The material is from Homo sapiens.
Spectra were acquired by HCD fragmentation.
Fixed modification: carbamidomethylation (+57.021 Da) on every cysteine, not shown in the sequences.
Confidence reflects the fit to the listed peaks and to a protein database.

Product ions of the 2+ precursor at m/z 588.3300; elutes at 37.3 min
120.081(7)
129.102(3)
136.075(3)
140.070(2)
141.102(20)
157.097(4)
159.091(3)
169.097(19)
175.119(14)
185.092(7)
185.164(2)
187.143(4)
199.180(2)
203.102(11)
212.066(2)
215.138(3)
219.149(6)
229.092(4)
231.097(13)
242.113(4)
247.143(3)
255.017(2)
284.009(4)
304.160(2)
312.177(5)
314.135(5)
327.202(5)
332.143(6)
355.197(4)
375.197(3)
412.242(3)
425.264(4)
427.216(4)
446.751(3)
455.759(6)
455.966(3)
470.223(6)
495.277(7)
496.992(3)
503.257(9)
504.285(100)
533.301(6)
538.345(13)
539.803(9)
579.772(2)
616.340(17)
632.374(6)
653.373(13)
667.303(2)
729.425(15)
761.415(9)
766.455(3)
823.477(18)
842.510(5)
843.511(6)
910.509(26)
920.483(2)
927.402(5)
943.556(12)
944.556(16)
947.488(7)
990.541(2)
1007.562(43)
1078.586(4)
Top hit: PAPSGLDLLHR
Certainty: very strong
Monoisotopic mass: 1174.6459 Da
Error: -0.3 ppm
Backbone bonds with an ion: 10 of 10
Neutral mass: 1174.645 Da
Interpreted peaks:
- y1 +R, 175.119
- y2 +H, 312.177
- y3 +L, 425.264
- y4 +L, 538.345
- y5 +D, 653.373
- y6 +L, 766.455
- y7 +G, 823.477
- y7²⁺, 412.242
- y8 +S, 910.509
- y8²⁺, 455.759
- y9 +P, 1007.562
- y9²⁺, 504.285
- y10²⁺ +A, 539.803
- b2 +PA, 169.097
- y8-H2O²⁺, 446.751
- y9-NH3, 990.541
- y9-H2O²⁺, 495.277
- a2, 141.102
- PS-CO internal, 157.097
- PS internal, 185.092
- PSG internal, 242.113
- PSGL internal, 355.197
- PSGLD internal, 470.223